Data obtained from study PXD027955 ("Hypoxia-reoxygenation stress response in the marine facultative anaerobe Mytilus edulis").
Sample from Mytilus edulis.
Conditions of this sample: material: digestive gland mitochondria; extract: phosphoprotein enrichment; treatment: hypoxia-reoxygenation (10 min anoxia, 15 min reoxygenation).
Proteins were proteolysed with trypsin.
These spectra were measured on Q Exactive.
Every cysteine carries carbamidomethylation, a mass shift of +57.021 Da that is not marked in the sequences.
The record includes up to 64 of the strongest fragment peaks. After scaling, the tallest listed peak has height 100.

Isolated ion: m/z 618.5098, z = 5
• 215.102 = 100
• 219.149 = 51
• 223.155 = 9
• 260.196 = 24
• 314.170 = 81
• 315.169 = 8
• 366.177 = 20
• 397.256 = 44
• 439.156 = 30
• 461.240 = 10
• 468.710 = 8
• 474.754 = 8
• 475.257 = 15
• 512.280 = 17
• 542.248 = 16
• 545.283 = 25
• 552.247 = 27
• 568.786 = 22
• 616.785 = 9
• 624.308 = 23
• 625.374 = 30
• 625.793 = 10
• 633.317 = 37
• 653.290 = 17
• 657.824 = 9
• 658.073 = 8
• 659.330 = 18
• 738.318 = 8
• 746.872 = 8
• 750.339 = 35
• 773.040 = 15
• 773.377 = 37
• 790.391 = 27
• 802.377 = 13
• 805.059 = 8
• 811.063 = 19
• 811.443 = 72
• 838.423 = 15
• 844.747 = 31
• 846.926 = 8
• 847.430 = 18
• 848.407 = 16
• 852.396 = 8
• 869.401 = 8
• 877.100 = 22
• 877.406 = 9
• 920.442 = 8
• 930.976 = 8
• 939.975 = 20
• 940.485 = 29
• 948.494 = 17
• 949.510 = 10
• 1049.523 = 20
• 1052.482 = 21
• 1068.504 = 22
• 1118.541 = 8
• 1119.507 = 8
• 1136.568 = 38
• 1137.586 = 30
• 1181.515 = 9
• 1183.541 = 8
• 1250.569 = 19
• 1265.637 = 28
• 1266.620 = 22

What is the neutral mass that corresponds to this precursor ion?
3087.513 Da, i.e. (m/z − 1.00728) × 5.

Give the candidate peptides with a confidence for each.
  DVVFPTIDDAHWLSNIESTHWLDHIK, probability 99%

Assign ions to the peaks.
y2	260.196
y3	397.256
y4	512.280
y5	625.374
y6	811.443
y7	948.494
y7²⁺	474.754
y9	1136.568
y9²⁺	568.786
y10	1265.637
y10²⁺	633.317
y12²⁺	746.872
y13²⁺	790.391
y14²⁺	846.926
y15²⁺	939.975
y19³⁺	773.040
b2	215.102
b3	314.170
b4	461.240
b6	659.330
y10-H2O²⁺	624.308
y14-NH3²⁺	838.423
y15-H2O²⁺	930.976
LDH internal	366.177
DDAH internal	439.156
PTIDD internal	542.248
y19³⁺ iso1	773.377
y15²⁺ iso1	940.485

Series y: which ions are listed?
y2, y3, y4, y5, y6, y7, y9, y10, y12, y13, y14, y15 and y19.

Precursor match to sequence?
Theory gives m/z 618.5091; the error is then +1.2 ppm.